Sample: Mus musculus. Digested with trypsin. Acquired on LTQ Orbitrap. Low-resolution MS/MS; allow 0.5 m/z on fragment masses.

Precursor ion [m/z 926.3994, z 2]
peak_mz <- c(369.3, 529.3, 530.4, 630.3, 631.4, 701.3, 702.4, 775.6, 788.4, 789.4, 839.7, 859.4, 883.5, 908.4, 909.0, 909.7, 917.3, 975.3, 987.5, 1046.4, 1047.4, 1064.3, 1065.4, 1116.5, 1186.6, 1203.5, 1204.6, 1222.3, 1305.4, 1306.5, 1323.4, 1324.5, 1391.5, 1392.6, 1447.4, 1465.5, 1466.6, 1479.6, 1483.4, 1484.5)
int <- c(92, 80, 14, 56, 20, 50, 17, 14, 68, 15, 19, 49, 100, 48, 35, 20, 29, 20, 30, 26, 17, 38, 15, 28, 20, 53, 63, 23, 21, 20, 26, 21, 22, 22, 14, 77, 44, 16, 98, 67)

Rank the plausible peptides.
SSQASGMSEQASATC[+57.0215]PPR
P(correct): 99%

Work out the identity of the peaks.
369.3 y3+
529.3 y4+
1465.5 b15-H2O+
788.4 y7+
630.3 y5+
1203.5 y11+
701.3 y6+
859.4 y8+
1466.6 b15-H2O+ M+1
1064.3 b11+
987.5 y9+
917.3 precursor-H2O++
1116.5 y10+
1323.4 b14+
1046.4 b11-H2O+
1391.5 y13+
1392.6 y13+ M+1
1324.5 b14+ M+1
1186.6 y11-NH3+
631.4 y5+ M+1
839.7 y16++
702.4 y6+ M+1
789.4 y7+ M+1
1065.4 b11+ M+1
530.4 y4+ M+1
775.6 y15++